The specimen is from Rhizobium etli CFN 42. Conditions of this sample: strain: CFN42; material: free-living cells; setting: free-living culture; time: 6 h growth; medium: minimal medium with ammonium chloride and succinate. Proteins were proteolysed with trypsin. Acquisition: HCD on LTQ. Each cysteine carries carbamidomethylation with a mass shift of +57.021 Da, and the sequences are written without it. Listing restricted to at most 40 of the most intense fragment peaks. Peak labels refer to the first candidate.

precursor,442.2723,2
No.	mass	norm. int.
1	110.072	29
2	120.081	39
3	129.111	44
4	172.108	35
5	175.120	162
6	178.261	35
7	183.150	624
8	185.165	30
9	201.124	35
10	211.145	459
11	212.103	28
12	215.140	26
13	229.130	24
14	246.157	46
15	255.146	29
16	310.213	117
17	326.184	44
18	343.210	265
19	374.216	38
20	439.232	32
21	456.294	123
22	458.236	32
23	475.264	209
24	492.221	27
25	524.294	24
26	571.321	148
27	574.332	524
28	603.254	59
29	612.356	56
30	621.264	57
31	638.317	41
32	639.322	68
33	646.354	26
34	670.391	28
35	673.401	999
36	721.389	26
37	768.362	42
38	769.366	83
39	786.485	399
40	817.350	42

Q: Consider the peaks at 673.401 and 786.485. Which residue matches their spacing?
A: Observed 113.084, residue mass 113.084, matched to leucine or isoleucine (L/I).

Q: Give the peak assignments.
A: 175.120 (y1) | 183.150 (a2) | 201.124 (int VT) | 211.145 (b2) | 229.130 (y2-NH3) | 246.157 (y2) | 310.213 (b3) | 374.216 (y3) | 458.236 (y4-NH3) | 475.264 (y4) | 574.332 (y5) | 673.401 (y6) | 786.485 (y7)

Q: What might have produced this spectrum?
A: {"PLVVTQAR": "99%"}

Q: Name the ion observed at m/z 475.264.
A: At m/z 475.264 the ion is y4, which denotes the last 4 residues (TQAR), charge 1+.

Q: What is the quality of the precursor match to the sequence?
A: Theoretical m/z = 442.2716, thus error = +1.5 ppm.